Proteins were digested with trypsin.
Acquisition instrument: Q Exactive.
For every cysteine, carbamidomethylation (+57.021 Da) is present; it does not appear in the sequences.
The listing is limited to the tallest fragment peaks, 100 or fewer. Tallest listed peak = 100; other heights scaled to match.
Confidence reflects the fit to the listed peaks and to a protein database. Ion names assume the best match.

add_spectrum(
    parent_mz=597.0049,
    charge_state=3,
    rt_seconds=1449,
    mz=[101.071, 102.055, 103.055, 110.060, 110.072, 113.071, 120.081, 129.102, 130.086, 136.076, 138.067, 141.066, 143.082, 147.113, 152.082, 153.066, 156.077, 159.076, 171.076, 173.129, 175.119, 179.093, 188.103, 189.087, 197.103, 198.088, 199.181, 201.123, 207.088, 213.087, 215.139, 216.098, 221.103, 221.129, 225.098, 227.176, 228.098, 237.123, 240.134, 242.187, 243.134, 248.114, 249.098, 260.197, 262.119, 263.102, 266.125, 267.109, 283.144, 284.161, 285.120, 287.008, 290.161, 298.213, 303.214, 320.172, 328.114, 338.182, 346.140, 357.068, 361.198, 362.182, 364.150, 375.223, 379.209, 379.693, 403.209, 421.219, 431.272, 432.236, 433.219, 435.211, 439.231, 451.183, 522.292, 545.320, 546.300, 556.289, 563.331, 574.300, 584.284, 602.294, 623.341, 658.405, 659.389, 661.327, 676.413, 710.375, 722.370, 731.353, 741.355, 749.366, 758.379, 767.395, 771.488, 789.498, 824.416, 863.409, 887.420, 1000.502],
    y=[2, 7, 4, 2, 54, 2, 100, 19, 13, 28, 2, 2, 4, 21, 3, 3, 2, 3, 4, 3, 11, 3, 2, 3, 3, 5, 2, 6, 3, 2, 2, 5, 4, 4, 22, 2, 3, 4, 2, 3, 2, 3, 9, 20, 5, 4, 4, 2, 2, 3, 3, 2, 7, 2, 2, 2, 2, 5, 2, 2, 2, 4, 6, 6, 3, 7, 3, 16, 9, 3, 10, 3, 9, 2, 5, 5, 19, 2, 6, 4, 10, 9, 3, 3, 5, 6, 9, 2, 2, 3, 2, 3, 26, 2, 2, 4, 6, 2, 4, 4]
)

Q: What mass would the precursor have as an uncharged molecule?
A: 1787.993 Da, calculated as (m/z − 1.00728) × 3.

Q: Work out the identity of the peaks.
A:
ion	m/z
y1	175.119
y2	303.214
y3	431.272
y4	546.300
y5	661.327
y6	758.379
y6++	379.693
y7	887.420
y8	1000.502
b2	266.125
b3	379.209
b5	563.331
b6	676.413
b7	789.498
y6-NH3	741.355
y7-H2O++	435.211
b2-H2O	248.114
b2-NH3	249.098
b3-H2O	361.198
b3-NH3	362.182
b4-H2O	432.236
b4-NH3	433.219
b5-H2O	545.320
b6-H2O	658.405
b6-NH3	659.389
b7-H2O	771.488
a1	101.071
LAL internal	298.213
PDD internal	328.114
imm E	102.055
imm H	110.072

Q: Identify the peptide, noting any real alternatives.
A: QHLALLLLEPDDQKR
Est. probability: 0.99
Competing matches: n/a

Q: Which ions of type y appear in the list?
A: y1, y2, y3, y4, y5, y6, y7 and y8.

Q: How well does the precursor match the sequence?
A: The calculated value is m/z 597.0037, and the resulting error is +1.9 ppm.

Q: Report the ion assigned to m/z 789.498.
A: mz=789.498; ion=b7; description=the first 7 residues (QHLALLL), charge 1+

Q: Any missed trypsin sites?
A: 1 skipped, after K14.